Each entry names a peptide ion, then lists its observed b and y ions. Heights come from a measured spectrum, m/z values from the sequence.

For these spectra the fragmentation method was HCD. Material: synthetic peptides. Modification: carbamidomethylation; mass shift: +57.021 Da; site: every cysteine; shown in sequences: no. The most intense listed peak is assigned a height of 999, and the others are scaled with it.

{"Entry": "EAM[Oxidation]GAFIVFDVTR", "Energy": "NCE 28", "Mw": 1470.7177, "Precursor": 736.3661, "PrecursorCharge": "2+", "peak_list": {"175.119": [52, "y1"],"201.087": [35, "b2"],"276.167": [35, "y2"],"348.122": [58, "b3"],"375.235": [61, "y3"],"405.144": [19, "b4"],"476.181": [71, "b5"],"490.262": [100, "y4"],"623.249": [59, "b6"],"636.326": [85, "y11 2+"],"637.330": [296, "y5"],"736.399": [999, "y6"],"849.483": [381, "y7"],"996.551": [536, "y8"],"1067.588": [65, "y9"],"1124.610": [231, "y10"]}}

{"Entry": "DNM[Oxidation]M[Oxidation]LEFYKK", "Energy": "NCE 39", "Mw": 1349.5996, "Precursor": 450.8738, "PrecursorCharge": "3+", "peak_list": {"147.113": [999, "y1"],"219.639": [40, "y3 2+"],"230.077": [289, "b2"],"275.208": [907, "y2"],"293.173": [319, "y4 2+"],"357.695": [44, "y5 2+"],"377.113": [590, "b3"],"414.237": [112, "y6 2+"],"438.271": [613, "y3"],"487.754": [40, "y7 2+"],"524.148": [121, "b4"],"585.340": [559, "y4"],"714.382": [367, "y5"],"827.466": [146, "y6"]}}

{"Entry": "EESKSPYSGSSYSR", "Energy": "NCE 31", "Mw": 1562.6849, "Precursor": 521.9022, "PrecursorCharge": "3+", "peak_list": {"175.119": [63, "y1"],"213.111": [9, "y3 2+"],"256.627": [30, "y4 2+"],"259.092": [39, "b2"],"262.151": [126, "y2"],"300.143": [32, "y5 2+"],"329.656": [10, "b6 2+"],"372.170": [14, "y7 2+"],"425.214": [284, "y3"],"502.228": [38, "y9 2+"],"512.246": [514, "y4"],"545.744": [24, "y10 2+"],"561.251": [41, "b5"],"599.278": [424, "y5"],"609.791": [24, "y11 2+"],"653.307": [74, "y12 2+"],"656.300": [762, "y6"],"658.304": [60, "b6"],"717.828": [9, "y13 2+"],"743.332": [999, "y7"],"821.368": [21, "b7"],"906.395": [75, "y8"],"908.400": [17, "b8"],"965.421": [7, "b9"],"1003.448": [128, "y9"],"1090.480": [65, "y10"]}}

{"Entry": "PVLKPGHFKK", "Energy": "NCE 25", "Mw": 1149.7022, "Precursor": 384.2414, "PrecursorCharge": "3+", "peak_list": {"147.113": [336, "y1"],"197.128": [450, "b2"],"310.213": [128, "b3"],"357.208": [201, "y6 2+"],"421.256": [431, "y7 2+"],"477.798": [999, "y8 2+"],"502.806": [257, "b9 2+"],"527.332": [865, "y9 2+"],"713.409": [992, "y6"],"841.504": [142, "y7"]}}

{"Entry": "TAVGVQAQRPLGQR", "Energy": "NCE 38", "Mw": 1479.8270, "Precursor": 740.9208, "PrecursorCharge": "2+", "peak_list": {"173.092": [909, "b2"],"175.119": [964, "y1"],"329.182": [486, "b4"],"360.199": [216, "y3"],"463.270": [154, "y8 2+"],"570.336": [999, "y5"],"654.878": [145, "y12 2+"],"911.506": [180, "b9"],"1053.591": [150, "y9"],"1306.723": [156, "b13"]}}

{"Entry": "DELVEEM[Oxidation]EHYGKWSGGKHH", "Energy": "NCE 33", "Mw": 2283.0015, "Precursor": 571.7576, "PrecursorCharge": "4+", "peak_list": {"156.077": [999, "y1"],"245.077": [957, "b2"],"293.136": [86, "y2"],"311.656": [25, "y6 2+"],"358.161": [205, "b3"],"404.696": [56, "y7 2+"],"421.231": [9, "y3"],"468.744": [16, "y8 2+"],"478.252": [23, "y4"],"497.254": [55, "y9 2+"],"523.905": [20, "y13 3+"],"535.274": [110, "y5"],"554.908": [15, "b13 3+"],"566.920": [58, "y14 3+"],"578.786": [73, "y10 2+"],"609.934": [148, "y15 3+"],"622.306": [193, "y6"],"642.957": [212, "y16 3+"],"647.315": [79, "y11 2+"],"680.651": [57, "y17 3+"],"711.837": [43, "y12 2+"],"785.354": [54, "y13 2+"],"808.385": [81, "y7"],"849.876": [87, "y14 2+"],"914.397": [136, "y15 2+"],"963.931": [27, "y16 2+"],"993.501": [23, "y9"],"1156.565": [19, "y10"]}}

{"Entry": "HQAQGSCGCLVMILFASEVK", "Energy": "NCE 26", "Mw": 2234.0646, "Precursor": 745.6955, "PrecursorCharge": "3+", "peak_list": {"147.113": [283, "y1"],"246.181": [130, "y2"],"375.224": [155, "y3"],"453.768": [40, "y8 2+"],"462.256": [296, "y4"],"465.220": [58, "b4"],"493.682": [273, "b9 2+"],"533.293": [315, "y5"],"550.224": [589, "b10 2+"],"568.823": [35, "y10 2+"],"599.758": [943, "b11 2+"],"665.279": [519, "b12 2+"],"680.361": [806, "y6"],"721.820": [482, "b13 2+"],"778.363": [203, "b14 2+"],"793.445": [761, "y7"],"851.897": [78, "b15 2+"],"906.529": [504, "y8"],"986.357": [202, "b9"],"1037.570": [999, "y9"],"1099.441": [390, "b10"],"1136.638": [350, "y10"],"1198.509": [193, "b11"],"1329.550": [73, "b12"]}}

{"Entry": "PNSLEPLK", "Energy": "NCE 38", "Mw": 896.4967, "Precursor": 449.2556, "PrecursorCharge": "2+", "peak_list": {"147.113": [406, "y1"],"212.103": [256, "b2"],"260.197": [185, "y2"],"299.135": [173, "b3"],"357.250": [999, "y3"],"412.219": [66, "b4"],"486.292": [83, "y4"],"541.262": [175, "b5"],"599.376": [45, "y5"],"638.314": [29, "b6"],"686.408": [136, "y6"],"800.451": [198, "y7"]}}

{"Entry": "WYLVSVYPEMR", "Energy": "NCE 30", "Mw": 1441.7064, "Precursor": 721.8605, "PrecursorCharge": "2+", "peak_list": {"175.119": [32, "y1"],"306.159": [101, "y2"],"350.150": [634, "b2"],"435.202": [5, "y3"],"463.234": [324, "b3"],"532.255": [216, "y4"],"562.302": [36, "b4"],"649.334": [13, "b5"],"695.318": [353, "y5"],"748.403": [5, "b6"],"794.387": [193, "y6"],"881.419": [999, "y7"],"980.487": [643, "y8"],"1093.571": [706, "y9"],"1256.634": [110, "y10"]}}

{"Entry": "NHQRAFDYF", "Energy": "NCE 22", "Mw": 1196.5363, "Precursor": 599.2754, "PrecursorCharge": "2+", "peak_list": {"166.086": [999, "y1"],"252.109": [177, "b2"],"329.150": [175, "y2"],"435.204": [454, "b7 2+"],"516.736": [734, "b8 2+"],"542.254": [146, "y8 2+"],"754.374": [84, "b6"],"869.401": [277, "b7"],"946.442": [335, "y7"],"1032.465": [274, "b8"]}}